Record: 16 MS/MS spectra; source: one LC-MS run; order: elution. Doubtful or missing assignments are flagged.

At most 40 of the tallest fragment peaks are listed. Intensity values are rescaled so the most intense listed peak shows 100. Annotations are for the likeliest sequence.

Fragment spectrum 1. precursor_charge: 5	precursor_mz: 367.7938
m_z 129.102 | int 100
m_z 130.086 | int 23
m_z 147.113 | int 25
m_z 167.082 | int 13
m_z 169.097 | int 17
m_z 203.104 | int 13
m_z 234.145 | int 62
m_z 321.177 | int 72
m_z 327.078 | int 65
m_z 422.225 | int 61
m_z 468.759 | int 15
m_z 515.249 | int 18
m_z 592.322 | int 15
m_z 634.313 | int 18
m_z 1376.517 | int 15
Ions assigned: b(2)²⁺ (129.10), y(1)-NH3 (130.09), y(1) (147.11), internal PA (169.10), y(4)-NH3²⁺ (203.10), y(2) (234.15), y(3) (321.18), y(4) (422.23), b(9)-NH3²⁺ (468.76), b(11)²⁺ (592.32)
Assignment: KKEEAKPAATETETSSK
Estimated probability: 0.90
Bonds covered: 6 of 16
From protein: Elongation factor 1-gamma 1 (CAM1, P29547)
Protein's organism: Saccharomyces cerevisiae

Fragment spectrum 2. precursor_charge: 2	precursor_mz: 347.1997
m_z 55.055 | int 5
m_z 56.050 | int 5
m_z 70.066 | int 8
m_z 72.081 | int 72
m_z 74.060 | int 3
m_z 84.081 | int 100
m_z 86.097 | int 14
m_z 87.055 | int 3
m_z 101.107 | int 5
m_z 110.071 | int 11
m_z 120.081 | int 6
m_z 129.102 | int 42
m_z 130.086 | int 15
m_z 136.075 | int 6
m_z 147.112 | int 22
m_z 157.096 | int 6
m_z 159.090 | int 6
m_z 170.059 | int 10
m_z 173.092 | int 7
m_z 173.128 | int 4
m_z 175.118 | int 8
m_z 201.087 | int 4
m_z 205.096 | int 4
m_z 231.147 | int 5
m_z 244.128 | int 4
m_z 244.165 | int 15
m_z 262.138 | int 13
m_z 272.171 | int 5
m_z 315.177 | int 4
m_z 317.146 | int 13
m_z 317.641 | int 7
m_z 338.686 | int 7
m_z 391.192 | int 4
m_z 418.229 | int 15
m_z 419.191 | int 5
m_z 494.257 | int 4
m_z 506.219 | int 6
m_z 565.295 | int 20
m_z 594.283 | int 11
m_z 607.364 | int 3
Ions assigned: a(1) (74.06), imm K-NH3 (84.08), imm L/I (86.10), imm K (101.11), imm F (120.08), y(1)-H2O (129.10), y(1)-NH3 (130.09), y(1) (147.11), a(3) (244.17), precursor-NH3²⁺ (338.69)
Assignment: TLGFGAK
Estimated probability: 0.60

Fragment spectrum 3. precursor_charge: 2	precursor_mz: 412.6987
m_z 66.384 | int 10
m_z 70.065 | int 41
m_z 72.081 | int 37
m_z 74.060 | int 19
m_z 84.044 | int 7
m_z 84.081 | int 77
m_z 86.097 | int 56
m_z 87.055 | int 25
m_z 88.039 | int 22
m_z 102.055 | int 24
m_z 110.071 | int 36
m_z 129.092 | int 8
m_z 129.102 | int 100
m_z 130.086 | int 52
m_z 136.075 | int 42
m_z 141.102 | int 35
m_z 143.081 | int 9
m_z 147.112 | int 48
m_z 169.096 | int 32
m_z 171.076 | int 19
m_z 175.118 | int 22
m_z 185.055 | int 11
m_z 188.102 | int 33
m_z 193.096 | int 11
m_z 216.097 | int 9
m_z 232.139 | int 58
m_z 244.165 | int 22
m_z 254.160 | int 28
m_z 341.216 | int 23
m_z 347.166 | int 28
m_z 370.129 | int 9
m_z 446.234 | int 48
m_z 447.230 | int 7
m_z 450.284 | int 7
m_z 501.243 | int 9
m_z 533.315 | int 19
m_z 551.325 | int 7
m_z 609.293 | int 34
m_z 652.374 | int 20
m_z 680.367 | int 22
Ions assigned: imm V (72.08), imm T (74.06), a(1) (87.06), imm D (88.04), imm Y (136.08), y(1) (175.12), a(2) (188.10), b(2) (216.10), y(2) (232.14), y(3) (347.17), y(4) (446.23), y(5) (609.29)
Assignment: NTYVDGR
Estimated probability: 0.98
Bonds covered: 5 of 6
From protein: Putative oligopeptide transporter YGL114W (YGL114W, P53134)
Protein's organism: Saccharomyces cerevisiae

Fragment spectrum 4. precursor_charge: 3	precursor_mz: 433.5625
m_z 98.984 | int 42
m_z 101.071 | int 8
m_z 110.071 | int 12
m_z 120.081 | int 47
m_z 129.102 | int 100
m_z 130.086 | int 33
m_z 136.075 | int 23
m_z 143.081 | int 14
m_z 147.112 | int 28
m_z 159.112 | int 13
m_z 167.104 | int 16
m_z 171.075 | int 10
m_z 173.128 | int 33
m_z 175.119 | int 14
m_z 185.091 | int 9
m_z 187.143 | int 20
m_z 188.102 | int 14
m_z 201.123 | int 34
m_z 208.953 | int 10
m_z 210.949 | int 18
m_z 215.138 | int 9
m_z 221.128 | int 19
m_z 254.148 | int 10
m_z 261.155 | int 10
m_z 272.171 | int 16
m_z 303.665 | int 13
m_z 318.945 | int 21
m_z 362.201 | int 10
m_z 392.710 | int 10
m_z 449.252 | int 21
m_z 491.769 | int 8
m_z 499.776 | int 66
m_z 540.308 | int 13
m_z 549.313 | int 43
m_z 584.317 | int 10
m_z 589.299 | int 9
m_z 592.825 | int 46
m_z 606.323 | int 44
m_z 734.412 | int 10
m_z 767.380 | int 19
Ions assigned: imm F (120.08), y(1)-H2O (129.10), y(1)-NH3 (130.09), y(1) (147.11), a(2) (188.10), y(2) (261.16), y(5)²⁺ (303.67), y(3) (362.20), y(8)²⁺ (491.77), y(5)-NH3 (589.30), y(5) (606.32), y(6) (734.41)
Assignment: NTTTFKPFTNK
Estimated probability: 0.99
Bonds covered: 6 of 10
From protein: Pre-rRNA-processing protein RIX1 (RIX1, P38883)
Protein's organism: Saccharomyces cerevisiae

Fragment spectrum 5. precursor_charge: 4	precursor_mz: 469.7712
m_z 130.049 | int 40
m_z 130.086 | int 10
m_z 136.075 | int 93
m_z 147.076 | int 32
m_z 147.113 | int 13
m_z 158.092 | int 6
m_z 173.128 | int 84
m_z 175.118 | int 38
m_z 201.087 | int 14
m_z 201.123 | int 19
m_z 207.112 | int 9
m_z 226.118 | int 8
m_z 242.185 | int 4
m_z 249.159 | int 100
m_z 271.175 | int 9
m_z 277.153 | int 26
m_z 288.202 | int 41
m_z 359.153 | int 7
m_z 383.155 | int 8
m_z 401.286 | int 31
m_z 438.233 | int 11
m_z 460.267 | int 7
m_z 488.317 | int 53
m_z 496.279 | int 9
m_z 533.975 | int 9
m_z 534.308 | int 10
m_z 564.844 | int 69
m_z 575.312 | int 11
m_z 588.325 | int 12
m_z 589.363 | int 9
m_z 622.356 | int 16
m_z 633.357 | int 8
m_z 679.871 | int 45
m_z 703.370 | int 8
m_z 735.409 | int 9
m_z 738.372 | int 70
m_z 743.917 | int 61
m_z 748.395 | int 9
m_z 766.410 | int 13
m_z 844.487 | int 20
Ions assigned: imm Y (136.08), y(1)-NH3 (158.09), internal SL-CO (173.13), y(1) (175.12), internal SL (201.12), internal IK (242.19), a(2) (249.16), y(2)-NH3 (271.18), b(2) (277.15), y(2) (288.20), internal KDD (359.15), y(3) (401.29), y(4) (488.32), y(13)³⁺ (496.28), y(14)³⁺ (533.98), y(14)³⁺ isotope (534.31), y(10)²⁺ (564.84), y(15)³⁺ (588.33), y(5) (589.36), y(11)²⁺ (622.36), b(5) (633.36), y(12)²⁺ (679.87), y(13)-NH3²⁺ (735.41), y(13)²⁺ (743.92), y(8) (844.49)
Assignment: IYIKDDKRPASTSLLR
Estimated probability: 0.99
Bonds covered: 12 of 15
From protein: Mitofusin FZO1 (FZO1, P38297)
Protein's organism: Saccharomyces cerevisiae

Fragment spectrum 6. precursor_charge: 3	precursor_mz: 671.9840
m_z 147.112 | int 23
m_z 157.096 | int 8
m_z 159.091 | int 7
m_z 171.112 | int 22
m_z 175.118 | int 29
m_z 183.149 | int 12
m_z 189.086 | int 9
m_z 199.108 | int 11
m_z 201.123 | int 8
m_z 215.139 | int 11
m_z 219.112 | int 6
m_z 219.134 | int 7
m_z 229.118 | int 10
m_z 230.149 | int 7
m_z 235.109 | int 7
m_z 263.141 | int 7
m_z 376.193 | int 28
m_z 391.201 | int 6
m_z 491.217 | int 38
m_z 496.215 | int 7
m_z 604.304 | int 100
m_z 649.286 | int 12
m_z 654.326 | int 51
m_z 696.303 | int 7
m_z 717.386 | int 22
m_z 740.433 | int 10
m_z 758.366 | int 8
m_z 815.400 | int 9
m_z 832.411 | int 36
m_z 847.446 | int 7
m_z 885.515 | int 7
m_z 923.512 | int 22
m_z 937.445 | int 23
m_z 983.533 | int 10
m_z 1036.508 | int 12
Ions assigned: y(1) (175.12), internal DL-CO (201.12), internal DL (229.12), b(2) (230.15), y(3) (376.19), y(4) (491.22), y(5) (604.30), y(6) (717.39), y(7) (832.41)
Assignment: TKHDLYYNM[+15.9949]DILDSNR
Estimated probability: 0.90
Bonds covered: 7 of 15
From protein: DNA damage-inducible protein 1 (DDI1, P40087)
Protein's organism: Saccharomyces cerevisiae

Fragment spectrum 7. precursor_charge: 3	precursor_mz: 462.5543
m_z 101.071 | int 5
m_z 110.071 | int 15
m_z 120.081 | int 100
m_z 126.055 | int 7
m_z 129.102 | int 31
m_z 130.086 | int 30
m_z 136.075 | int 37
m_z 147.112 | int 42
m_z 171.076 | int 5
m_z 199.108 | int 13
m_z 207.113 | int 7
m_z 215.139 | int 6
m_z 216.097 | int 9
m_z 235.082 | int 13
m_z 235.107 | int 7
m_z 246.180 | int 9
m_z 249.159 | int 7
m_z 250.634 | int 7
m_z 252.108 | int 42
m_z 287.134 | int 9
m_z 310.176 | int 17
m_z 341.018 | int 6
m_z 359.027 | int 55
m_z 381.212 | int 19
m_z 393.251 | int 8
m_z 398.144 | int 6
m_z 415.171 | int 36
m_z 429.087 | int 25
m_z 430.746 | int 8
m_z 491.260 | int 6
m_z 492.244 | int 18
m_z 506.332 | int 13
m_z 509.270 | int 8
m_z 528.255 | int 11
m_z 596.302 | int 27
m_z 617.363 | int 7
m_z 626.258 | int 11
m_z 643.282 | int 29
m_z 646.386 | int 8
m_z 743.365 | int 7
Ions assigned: imm Q (101.07), imm H (110.07), imm F (120.08), y(1)-H2O (129.10), y(1)-NH3 (130.09), imm Y (136.08), y(1) (147.11), internal FS-CO (207.11), internal SQ (216.10), b(2)-NH3 (235.08), internal FS (235.11), b(2) (252.11), internal SQA (287.13), y(2) (310.18), y(3) (381.21), b(3)-NH3 (398.14), b(3) (415.17), y(4)-H2O (491.26), y(4)-NH3 (492.24), y(4) (509.27), b(4) (528.26), y(5) (596.30), b(5)-NH3 (626.26), b(5) (643.28), y(6) (743.37)
Assignment: NHYLDFSQAYK
Estimated probability: 0.99
Bonds covered: 9 of 10
From protein: Golgi to ER traffic protein 4 (GET4, Q12125)
Protein's organism: Saccharomyces cerevisiae

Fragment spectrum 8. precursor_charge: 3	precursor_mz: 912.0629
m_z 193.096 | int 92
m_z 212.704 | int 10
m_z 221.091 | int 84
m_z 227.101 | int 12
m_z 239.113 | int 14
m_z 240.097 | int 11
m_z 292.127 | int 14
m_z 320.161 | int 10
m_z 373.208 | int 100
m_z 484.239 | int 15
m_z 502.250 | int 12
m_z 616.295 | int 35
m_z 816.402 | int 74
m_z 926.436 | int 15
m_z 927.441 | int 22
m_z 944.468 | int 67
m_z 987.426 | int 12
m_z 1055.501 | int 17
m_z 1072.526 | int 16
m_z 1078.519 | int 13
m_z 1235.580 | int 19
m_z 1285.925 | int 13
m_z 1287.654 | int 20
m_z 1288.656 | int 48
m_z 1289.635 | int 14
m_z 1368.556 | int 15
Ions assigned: a(2) (193.10), b(2) (221.09), internal EP (227.10), internal YQ (292.13), b(3) (320.16), y(3) (373.21), y(4)-H2O (484.24), y(4) (502.25), y(5) (616.30), y(7) (816.40), y(8)-NH3 (927.44), y(8) (944.47), y(9)-NH3 (1055.50), y(9) (1072.53), y(10) (1235.58), b(11) (1368.56)
Assignment: GYVTDM[+15.9949]QHYQEMYQQSINEPEK
Estimated probability: 0.85
Bonds covered: 10 of 21
From protein: Acetyl-coenzyme A synthetase 2 (ACS2, P52910)
Protein's organism: Saccharomyces cerevisiae

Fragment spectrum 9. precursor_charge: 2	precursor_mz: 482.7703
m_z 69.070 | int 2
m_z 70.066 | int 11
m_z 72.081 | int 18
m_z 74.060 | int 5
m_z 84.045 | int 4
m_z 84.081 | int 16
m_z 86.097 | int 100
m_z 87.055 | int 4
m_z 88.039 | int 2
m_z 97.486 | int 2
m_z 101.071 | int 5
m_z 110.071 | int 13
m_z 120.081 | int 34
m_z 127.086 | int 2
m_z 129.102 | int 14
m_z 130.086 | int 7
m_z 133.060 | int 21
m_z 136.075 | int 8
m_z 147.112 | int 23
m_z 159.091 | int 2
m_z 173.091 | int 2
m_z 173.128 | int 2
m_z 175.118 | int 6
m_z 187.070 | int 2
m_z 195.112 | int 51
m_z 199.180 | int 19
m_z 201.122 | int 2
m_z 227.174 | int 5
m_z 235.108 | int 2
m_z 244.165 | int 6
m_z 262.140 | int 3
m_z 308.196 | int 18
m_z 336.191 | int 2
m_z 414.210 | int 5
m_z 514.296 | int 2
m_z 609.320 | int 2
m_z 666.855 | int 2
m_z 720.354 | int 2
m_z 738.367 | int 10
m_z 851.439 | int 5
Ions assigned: imm E-H2O (84.05), imm K-NH3 (84.08), imm L/I (86.10), imm D (88.04), imm F (120.08), y(1)-H2O (129.10), y(1)-NH3 (130.09), y(1) (147.11), a(2) (199.18), b(2) (227.17), internal SF (235.11), y(2) (262.14), y(5) (609.32), y(6)-H2O (720.35), y(6) (738.37), y(7) (851.44)
Assignment: ILESFIDK
Estimated probability: 0.95
Bonds covered: 5 of 7
From protein: Nucleoporin NUP157 (NUP157, P40064)
Protein's organism: Saccharomyces cerevisiae

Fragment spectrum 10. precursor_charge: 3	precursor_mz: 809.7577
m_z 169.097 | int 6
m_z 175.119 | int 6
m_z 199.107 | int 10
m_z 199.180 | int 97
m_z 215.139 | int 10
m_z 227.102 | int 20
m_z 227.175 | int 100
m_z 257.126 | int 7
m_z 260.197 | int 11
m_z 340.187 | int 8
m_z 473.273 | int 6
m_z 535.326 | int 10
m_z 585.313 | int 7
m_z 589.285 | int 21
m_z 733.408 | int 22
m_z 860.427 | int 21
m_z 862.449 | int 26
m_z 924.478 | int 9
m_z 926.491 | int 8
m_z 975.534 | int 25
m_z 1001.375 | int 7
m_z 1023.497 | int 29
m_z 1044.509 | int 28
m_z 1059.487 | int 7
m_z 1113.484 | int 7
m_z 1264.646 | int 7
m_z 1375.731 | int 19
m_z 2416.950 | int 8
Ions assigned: internal PE-CO (199.11), a(2) (199.18), internal PE (227.10), b(2) (227.18), y(2) (260.20), internal LPE (340.19), y(6) (733.41), y(7) (862.45), y(8) (975.53), y(18)²⁺ (1044.51), y(12) (1375.73)
Assignment: LILPEENNESEALIESKEEIK
Estimated probability: 0.90
Bonds covered: 7 of 20
From protein: Exocyst complex component SEC3 (SEC3, P33332)
Protein's organism: Saccharomyces cerevisiae

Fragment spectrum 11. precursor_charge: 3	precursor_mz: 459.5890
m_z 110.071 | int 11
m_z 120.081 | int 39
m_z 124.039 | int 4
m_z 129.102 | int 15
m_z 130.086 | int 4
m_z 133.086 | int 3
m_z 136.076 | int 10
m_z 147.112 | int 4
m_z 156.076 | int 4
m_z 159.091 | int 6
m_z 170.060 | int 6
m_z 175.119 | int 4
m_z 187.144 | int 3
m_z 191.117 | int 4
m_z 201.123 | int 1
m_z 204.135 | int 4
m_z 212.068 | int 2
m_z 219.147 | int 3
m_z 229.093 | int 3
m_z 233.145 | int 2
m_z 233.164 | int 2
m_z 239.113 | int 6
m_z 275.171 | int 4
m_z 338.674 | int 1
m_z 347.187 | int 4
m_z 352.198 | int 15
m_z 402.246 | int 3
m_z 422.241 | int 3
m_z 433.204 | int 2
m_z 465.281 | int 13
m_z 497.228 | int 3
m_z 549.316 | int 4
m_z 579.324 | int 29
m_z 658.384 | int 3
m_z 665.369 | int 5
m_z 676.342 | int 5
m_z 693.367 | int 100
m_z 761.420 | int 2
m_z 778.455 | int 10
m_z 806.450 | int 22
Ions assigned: imm F (120.08), a(2) (129.10), y(1) (175.12), y(3) (402.25), y(4) (549.32)
Assignment: VGSKDIDLFNLR
Estimated probability: 0.90
Bonds covered: 3 of 11
From protein: Putative zinc metalloproteinase YIL108W (YIL108W, P40483)
Protein's organism: Saccharomyces cerevisiae

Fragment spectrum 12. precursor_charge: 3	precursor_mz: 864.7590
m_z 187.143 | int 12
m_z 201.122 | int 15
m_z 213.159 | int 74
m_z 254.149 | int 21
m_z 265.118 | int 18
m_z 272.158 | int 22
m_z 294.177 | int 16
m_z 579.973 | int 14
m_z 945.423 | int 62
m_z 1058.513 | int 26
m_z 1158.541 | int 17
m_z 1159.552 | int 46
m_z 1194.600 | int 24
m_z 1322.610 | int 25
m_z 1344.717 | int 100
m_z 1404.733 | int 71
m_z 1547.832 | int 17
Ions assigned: y(2) (294.18), y(8) (945.42), y(9) (1058.51), y(10) (1159.55), y(11) (1322.61)
Assignment: FDQTVHSITQLYTLSENASYFK
Estimated probability: 0.60

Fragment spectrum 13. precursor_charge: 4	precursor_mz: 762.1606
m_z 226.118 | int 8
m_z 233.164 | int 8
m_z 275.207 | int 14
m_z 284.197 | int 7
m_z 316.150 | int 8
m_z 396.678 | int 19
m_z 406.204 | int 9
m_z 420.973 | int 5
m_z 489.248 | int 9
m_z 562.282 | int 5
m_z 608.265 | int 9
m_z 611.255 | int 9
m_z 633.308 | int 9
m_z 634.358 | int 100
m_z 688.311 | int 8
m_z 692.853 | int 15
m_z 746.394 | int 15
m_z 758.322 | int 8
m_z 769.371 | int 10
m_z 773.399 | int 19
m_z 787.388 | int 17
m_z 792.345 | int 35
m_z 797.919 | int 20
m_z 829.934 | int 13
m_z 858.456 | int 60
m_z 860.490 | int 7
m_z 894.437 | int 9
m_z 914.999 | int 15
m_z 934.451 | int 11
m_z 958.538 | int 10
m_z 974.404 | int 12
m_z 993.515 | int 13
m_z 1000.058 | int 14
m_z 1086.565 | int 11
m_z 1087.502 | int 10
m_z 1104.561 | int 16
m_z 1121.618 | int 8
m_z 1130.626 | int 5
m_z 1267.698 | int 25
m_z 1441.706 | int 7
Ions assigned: b(3)-H2O (226.12), y(2) (275.21), internal LGL (284.20), internal SDL (316.15), y(12)²⁺ (634.36), b(7) (688.31), b(8)-H2O (769.37), y(14)²⁺ (773.40), b(8) (787.39), y(15)²⁺ (829.93), y(16)²⁺ (858.46), y(17)²⁺ (915.00), b(9) (934.45), y(19)²⁺ (1000.06), b(11)-H2O (1086.57), b(11) (1104.56), y(21)-NH3²⁺ (1121.62), y(12) (1267.70)
Assignment: ATAESDLVFLGLIGIYDPPRNETAGAVKK
Estimated probability: 0.90
Bonds covered: 11 of 28

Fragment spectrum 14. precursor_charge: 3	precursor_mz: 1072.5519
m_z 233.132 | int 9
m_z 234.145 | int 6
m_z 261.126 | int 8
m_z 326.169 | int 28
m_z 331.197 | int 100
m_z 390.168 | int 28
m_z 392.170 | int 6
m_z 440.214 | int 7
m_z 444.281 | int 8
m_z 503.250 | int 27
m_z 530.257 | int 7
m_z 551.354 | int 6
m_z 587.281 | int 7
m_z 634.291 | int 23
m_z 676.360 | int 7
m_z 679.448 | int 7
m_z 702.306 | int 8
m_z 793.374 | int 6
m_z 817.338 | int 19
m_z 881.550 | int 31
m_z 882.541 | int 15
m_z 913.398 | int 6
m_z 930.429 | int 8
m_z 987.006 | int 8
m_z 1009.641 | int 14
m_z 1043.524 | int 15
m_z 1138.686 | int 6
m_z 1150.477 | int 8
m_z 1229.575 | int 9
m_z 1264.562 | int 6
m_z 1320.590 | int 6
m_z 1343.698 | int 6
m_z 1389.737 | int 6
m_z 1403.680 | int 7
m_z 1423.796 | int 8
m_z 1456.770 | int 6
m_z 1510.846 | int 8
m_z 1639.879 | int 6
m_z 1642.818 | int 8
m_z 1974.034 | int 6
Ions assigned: y(2) (234.15), internal PID (326.17), y(3) (331.20), internal PIDN (440.21), y(4) (444.28), internal PNILL (551.35), internal PIDNF (587.28), internal PIDNFD (702.31), y(8) (881.55), y(18)²⁺ (987.01), y(9) (1009.64), y(10) (1138.69), y(13) (1423.80), y(14) (1510.85), y(15) (1639.88)
Assignment: SIPIDNFDDILGEFESGEVEKPNILLPSK
Estimated probability: 0.90
Bonds covered: 10 of 28
From protein: DNA polymerase alpha catalytic subunit A (POL1, P13382)
Protein's organism: Saccharomyces cerevisiae

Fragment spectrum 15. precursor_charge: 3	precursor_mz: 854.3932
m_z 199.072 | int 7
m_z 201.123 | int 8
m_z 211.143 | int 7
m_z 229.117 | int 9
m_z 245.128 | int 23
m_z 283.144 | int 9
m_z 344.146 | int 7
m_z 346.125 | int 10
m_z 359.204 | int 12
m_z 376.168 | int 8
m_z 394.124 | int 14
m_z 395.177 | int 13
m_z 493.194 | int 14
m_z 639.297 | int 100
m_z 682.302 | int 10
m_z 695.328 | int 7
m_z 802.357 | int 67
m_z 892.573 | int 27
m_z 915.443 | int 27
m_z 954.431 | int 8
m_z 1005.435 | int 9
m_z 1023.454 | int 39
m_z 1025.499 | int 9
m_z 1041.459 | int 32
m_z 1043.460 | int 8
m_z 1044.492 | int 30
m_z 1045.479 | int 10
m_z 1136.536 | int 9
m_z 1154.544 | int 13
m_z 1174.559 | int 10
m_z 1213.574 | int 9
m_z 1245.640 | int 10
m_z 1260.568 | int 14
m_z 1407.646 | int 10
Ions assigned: internal SL (201.12), internal FP (245.13), internal SEE (346.13), internal PFC[+45.9877] (394.12), y(3) (395.18), internal FSEE (493.19), y(5) (639.30), y(6) (802.36), y(7) (915.44), b(9) (954.43), b(10)-H2O (1023.45), b(10) (1041.46), y(8) (1044.49), b(11)-H2O (1136.54), b(11) (1154.54), y(10) (1260.57)
Assignment: EFPHGDSLASLFSEEIYPFC[+45.9877]VK
Estimated probability: 0.90
Bonds covered: 9 of 21
From protein: Vacuolar protein sorting-associated protein 75 (VPS75, P53853)
Protein's organism: Saccharomyces cerevisiae

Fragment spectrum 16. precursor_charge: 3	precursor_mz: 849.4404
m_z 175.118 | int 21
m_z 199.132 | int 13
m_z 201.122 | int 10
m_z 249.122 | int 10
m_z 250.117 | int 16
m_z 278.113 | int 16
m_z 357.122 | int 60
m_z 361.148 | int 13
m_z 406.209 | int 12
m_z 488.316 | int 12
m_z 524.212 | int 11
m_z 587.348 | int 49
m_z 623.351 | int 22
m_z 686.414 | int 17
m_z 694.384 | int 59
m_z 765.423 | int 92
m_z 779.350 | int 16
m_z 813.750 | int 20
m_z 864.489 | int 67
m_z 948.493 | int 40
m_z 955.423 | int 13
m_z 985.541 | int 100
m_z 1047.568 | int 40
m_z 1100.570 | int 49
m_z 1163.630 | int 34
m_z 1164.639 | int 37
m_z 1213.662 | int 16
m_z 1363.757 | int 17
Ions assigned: y(1) (175.12), internal IS (201.12), internal FT (249.12), a(2) (250.12), b(2) (278.11), b(3)-H2O (361.15), y(3)-NH3 (406.21), b(4)-H2O (524.21), y(5) (623.35), y(6) (694.38), y(7) (765.42), y(8) (864.49), y(11) (1163.63), y(11) isotope (1164.64), y(13) (1363.76)
Assignment: NYTYLATENISLADLVAASIFTR
Estimated probability: 0.90
Bonds covered: 8 of 22
From protein: Elongation factor 1-gamma 1 (CAM1, P29547)
Protein's organism: Saccharomyces cerevisiae

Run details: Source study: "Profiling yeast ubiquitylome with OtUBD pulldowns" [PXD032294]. Sample species: Saccharomyces cerevisiae. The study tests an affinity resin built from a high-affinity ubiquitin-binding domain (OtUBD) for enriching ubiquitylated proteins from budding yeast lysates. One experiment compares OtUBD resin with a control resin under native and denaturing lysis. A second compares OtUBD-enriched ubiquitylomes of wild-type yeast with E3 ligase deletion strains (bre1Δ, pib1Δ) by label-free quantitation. Sample details: material: whole cell lysate, affinity pulldown eluate; medium: YPD; time: mid-exponential phase. Cleaved with trypsin. Spectrometer: Q Exactive.